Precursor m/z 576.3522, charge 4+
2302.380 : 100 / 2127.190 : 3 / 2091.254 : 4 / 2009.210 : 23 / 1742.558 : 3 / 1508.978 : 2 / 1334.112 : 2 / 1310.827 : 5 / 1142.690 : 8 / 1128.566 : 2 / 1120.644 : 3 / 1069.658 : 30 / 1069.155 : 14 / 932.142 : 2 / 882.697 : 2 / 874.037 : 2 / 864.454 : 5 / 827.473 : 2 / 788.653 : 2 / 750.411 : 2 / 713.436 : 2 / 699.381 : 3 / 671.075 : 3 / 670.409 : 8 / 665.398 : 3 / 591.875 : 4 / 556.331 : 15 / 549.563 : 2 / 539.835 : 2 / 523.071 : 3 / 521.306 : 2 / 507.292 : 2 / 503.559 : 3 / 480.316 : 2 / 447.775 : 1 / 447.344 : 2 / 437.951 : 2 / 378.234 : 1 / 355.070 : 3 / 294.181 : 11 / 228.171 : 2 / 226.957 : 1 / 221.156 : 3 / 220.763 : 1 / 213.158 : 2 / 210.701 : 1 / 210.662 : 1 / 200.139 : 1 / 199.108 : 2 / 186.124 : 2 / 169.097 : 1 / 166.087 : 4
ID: RRKDAKSVKIKKNKDNVKF - 0.99
Formula: C101H180N34O27
Precursor mass error: +1.7 ppm
Intensity explained: 77%
Protein match: Large ribosomal subunit protein eL38 (RPL38, P63173)
Residues: 16-34
Precursor neutral mass: 2301.380 Da
Residues the ladder does not order: R1-K3, A5-K6, S7-K9, K14-D15, N16-V17
Assigned peaks: y1 (166.09) | y2 (294.18) | y4 (507.29) | y6 (750.41) | y7 (864.45) | y9 (1120.64) | y15 2+ (874.04) | b3 2+ (221.16) | b4 (556.33) | b6 2+ (378.23) | b9 (1069.66) | b10 2+ (591.88) | b11 (1310.83) | b12 3+ (480.32) | b17 (2009.21) | b17 3+ (670.41) | b18 2+ (1069.16) | precursor (2302.38) | internal AK (200.14) | internal VK (228.17)

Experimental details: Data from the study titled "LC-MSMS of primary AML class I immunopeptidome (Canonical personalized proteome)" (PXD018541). In terms of species, the sample is from Homo sapiens. Recorded for this sample: material: leukemic blasts; clinical group: acute myeloid leukemia; extract: MHC class I peptides. Data were acquired on peptides that had not been treated with a protease. Instrument: Q Exactive HF.